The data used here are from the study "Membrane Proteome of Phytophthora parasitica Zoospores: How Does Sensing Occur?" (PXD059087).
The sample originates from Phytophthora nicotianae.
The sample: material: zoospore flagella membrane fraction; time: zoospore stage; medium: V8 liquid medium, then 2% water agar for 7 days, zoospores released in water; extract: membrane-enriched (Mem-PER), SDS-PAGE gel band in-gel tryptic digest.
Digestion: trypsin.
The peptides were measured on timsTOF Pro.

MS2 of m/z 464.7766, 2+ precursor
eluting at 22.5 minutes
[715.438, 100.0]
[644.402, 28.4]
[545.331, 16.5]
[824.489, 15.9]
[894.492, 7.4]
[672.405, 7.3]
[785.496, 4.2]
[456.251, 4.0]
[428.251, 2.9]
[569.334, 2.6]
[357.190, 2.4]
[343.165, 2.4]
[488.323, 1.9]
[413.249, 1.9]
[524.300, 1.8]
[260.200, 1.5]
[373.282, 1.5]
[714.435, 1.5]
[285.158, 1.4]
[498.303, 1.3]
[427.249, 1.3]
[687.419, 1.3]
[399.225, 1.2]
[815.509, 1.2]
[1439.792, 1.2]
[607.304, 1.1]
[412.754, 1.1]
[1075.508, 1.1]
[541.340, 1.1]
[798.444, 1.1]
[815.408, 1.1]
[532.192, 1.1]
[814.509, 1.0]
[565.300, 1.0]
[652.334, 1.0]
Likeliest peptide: NVAVGDIIK (confident, 99%)
PTMs: none; Molecular formula: C41H73N11O13; Calculated monoisotopic mass: 927.5389 Da; Share of listed intensity explained: 69%; Bond coverage: 6 of 8; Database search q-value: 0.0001; Precursor neutral mass: 927.539 Da
Peaks accounted for: 260.200 -> y2 | 285.158 -> b3 | 343.165 -> internal-AVGD | 373.282 -> y3 | 399.225 -> internal-GDII | 545.331 -> y5 | 644.402 -> y6 | 652.334 -> b7-NH3 | 715.438 -> y7 | 814.509 -> y8